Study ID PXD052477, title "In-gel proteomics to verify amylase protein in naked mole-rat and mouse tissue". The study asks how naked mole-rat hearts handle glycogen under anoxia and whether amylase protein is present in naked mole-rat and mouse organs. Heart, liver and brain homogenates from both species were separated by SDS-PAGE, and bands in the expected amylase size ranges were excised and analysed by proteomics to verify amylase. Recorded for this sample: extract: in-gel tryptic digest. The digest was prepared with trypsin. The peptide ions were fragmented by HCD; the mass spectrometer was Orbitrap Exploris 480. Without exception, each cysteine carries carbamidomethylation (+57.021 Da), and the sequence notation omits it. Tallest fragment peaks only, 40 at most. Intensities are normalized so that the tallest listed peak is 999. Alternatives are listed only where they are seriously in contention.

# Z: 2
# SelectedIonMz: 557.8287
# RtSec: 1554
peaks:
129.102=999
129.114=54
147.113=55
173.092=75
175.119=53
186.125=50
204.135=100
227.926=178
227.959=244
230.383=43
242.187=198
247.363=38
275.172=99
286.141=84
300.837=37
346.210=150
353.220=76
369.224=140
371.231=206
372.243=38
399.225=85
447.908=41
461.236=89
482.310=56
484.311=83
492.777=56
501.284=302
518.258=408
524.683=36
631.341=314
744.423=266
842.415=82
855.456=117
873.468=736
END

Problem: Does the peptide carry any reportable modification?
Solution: No reportable modification.

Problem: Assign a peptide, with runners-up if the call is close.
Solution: LKELIGDAAGK
Assignment confidence: 99%

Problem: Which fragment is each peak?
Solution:
ion	m/z
y(1)-H2O	129.102
y(9)	873.468
y(6)	518.258
y(7)	631.341
y(10)(2+)	501.284
y(8)	744.423
b(3)	371.231
b(2)	242.187
y(4)	346.210
y(9)-H2O	855.456
y(2)	204.135
y(3)	275.172
y(5)	461.236
int. LIGD	399.225
int. IGD	286.141
b(4)	484.311
b(3)-H2O	353.220
y(10)-NH3(2+)	492.777
y(1)	147.113
y(2)-H2O	186.125

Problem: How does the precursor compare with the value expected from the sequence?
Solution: Calculated m/z 557.8270 implies an error of +3.1 ppm.

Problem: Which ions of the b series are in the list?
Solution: b2, b3 and b4.